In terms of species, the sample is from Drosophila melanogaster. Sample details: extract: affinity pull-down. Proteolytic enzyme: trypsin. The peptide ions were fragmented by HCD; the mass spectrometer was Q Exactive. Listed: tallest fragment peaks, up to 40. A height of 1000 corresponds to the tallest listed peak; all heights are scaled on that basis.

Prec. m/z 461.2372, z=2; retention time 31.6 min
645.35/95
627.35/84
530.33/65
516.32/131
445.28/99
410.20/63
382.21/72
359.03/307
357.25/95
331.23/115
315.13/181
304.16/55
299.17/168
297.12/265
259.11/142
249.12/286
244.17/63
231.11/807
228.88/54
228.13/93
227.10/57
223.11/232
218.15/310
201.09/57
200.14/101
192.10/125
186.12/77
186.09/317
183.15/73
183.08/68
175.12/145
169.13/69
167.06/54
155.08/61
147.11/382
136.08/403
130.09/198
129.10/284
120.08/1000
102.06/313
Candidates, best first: {"EFEANLAK": 0.99}
Mods: none
Elemental formula: C41H64N10O14
Matched intensity: 58%
Cleavages seen: 6 of 7
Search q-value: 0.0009
Observed mass: 920.460 Da
Peak identities: 102.06 (a1); 120.08 (imm. F); 129.10 (y1-H2O); 130.09 (y1-NH3); 147.11 (y1); 183.08 (internal EA-H2O); 200.14 (y2-H2O); 201.09 (internal EA); 218.15 (y2); 228.13 (internal NL); 249.12 (a2); 259.11 (b2-H2O); 297.12 (internal EAN-H2O); 299.17 (internal ANL); 315.13 (internal EAN); 331.23 (y3); 445.28 (y4); 516.32 (y5); 627.35 (y6-H2O); 645.35 (y6)